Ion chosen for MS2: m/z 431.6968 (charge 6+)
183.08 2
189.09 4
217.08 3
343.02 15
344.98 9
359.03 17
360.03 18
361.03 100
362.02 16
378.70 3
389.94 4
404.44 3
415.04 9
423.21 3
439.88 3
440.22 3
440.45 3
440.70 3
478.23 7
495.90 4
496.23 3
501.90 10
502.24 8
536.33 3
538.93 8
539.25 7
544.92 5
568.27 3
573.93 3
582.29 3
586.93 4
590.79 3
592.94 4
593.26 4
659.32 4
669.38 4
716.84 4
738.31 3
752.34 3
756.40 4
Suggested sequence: YKMADEAGSEADHEGTHSTKRGHA
Estimated probability: 90%
PTMs: none
Precursor mass error: +0.4 ppm
Share of listed intensity explained: 18%
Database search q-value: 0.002
From protein: Fibrinogen alpha chain (FGA, P02671)
Location: 601-624
Peaks accounted for:
423.21 → b3
439.88 → y12+++
478.23 → y13+++
501.90 → y14+++
544.92 → y15+++
573.93 → y16+++
582.29 → y11-NH3++
590.79 → y11++
592.94 → y17+++
659.32 → y12++
669.38 → y6
716.84 → y13++
738.31 → b6

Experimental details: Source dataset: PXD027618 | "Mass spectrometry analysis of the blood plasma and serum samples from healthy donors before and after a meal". The sample under study is from Homo sapiens. Serum mixed with guanidine hydrochloride; peptides separated from proteins by 10 kDa ultrafiltration; desalted on C18 SPE; nano-LC-MS/MS on Q Exactive HF, label-free. Conditions of this sample: material: blood serum; clinical group: healthy; extract: endogenous peptides (below 10 kDa ultrafiltrate, C18 desalted). Peptides analyzed as is, no protease digest. What were the spectra measured on? Q Exactive HF.